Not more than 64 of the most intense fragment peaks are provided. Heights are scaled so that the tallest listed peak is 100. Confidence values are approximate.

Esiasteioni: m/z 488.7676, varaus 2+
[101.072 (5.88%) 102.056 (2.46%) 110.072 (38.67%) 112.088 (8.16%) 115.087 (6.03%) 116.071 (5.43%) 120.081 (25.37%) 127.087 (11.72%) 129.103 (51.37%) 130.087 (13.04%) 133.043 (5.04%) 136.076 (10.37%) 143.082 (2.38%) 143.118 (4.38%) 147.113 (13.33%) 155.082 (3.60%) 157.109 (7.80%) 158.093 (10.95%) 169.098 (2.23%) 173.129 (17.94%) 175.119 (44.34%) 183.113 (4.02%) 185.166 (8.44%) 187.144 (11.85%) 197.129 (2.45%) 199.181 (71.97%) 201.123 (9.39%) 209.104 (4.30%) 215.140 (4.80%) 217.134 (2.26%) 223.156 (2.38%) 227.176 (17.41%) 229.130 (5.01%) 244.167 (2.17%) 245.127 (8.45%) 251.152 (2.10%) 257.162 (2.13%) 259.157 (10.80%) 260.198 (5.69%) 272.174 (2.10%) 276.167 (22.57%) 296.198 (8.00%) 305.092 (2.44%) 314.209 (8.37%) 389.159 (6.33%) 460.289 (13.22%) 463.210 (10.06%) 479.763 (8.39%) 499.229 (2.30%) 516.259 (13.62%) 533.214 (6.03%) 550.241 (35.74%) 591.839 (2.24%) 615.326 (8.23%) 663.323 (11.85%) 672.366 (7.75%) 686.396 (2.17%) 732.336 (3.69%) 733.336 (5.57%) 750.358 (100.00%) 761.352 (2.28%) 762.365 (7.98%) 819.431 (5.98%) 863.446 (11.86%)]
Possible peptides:
1. IISISGC(+57.02)AR (0.99)
Monoisotopic mass: 975.5172 Da
Precursor mass error: +3.6 ppm
Share of listed intensity explained: 54%
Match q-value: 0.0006
Taxon: Neurospora crassa
Observed mass: 975.521 Da
Residues the ladder does not order: G6-A8
Identified fragments:
y7	750.36
a2	199.18
y1	175.12
y5	550.24
int IS-CO	173.13
b2	227.18
y8	863.45
y6	663.32
y1-NH3	158.09
y4	463.21
int IS	201.12
precursor-H2O++	479.76
b3	314.21
imm(R-NH3)	112.09
b3-H2O	296.20
y1-H2O	157.11
y3-NH3	389.16
y5-NH3	533.21
y7-NH3	733.34
imm(C(cam))	133.04
y2-NH3	229.13
int IS-H2O	183.11
int SGC(+57.02)	305.09

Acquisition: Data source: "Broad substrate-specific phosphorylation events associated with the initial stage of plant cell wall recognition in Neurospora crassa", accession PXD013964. Sample organism: Neurospora crassa. Sample details: strain: FGSC 2489; genotype: wild type; medium: Vogel's salts, pre-grown on 2% sucrose; treatment: D-xylose; dose: 2 mM; time: 2 minute. Enzymatic digestion was performed using trypsin. MS used: Q Exactive.